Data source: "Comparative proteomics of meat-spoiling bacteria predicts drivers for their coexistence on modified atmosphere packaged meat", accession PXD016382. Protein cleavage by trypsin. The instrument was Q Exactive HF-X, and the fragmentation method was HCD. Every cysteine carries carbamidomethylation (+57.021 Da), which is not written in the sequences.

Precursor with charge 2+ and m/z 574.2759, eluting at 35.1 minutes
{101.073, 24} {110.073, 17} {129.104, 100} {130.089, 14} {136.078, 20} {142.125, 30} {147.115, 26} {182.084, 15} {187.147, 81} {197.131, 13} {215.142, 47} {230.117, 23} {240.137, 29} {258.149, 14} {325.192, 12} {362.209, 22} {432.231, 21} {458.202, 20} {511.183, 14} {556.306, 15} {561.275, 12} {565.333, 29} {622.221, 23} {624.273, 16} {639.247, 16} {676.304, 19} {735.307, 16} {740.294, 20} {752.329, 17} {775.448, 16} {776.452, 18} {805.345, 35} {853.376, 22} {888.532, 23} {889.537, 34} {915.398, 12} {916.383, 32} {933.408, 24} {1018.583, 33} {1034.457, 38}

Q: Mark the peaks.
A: immonium Q (101.073); immonium H (110.073); immonium Y (136.078); y(1) (182.084); a(2) (187.147); b(2)-18 (197.131); b(2) (215.142); int(TQ) (230.117); b(3)-18 (325.192); y(3) (432.231); y(7)-18(2+) (458.202); int(EDEH) (511.183); y(4) (561.275); y(5) (676.304); y(6) (805.345); b(7) (853.376); y(7)-18 (915.398); y(7)-17 (916.383); y(7) (933.408); y(8) (1034.457)

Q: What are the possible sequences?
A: ITQEDEHIY - very strong, 99%

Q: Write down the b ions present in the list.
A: b2 and b7.

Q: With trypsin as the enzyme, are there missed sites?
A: No.